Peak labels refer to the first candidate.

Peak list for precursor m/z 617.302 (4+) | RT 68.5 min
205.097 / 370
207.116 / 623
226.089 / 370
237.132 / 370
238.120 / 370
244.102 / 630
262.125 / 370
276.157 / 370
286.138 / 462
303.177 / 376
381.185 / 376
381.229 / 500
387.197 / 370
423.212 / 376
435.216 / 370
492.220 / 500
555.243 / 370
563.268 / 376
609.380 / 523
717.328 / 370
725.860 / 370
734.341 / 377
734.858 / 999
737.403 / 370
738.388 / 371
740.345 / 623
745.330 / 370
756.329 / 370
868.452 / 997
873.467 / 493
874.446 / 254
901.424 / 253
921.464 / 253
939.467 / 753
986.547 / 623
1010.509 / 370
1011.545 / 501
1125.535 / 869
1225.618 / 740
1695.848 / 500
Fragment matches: {"381.229": "y3 +PHK", "737.403": "y6 +EAR", "868.452": "y7 +M", "939.467": "y8 +A", "1010.509": "y9 +A", "1125.535": "y10 +D", "563.268": "y10^2+", "734.341": "y13^2+ +NEV", "205.097": "b2 +GF", "921.464": "y8-18", "244.102": "b3-18", "286.138": "internal VDA", "435.216": "internal VTYA"}
Putative IDs:
1) GFGFVTYAGVNEVDAAMEARPHK [probable]
Intensity explained: 35% | Cleavages seen: 8 of 22 | Measured neutral mass: 2465.179 Da

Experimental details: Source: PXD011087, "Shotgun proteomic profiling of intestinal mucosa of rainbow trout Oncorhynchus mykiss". Source species: Oncorhynchus mykiss. Sample conditions: material: posterior intestinal mucosa; treatment: mock exposure (sterile tryptic soya broth); time: 3 days post exposure; extract: FASP tryptic digest. Enzyme used for proteolysis: trypsin. Instrument = TripleTOF 5600.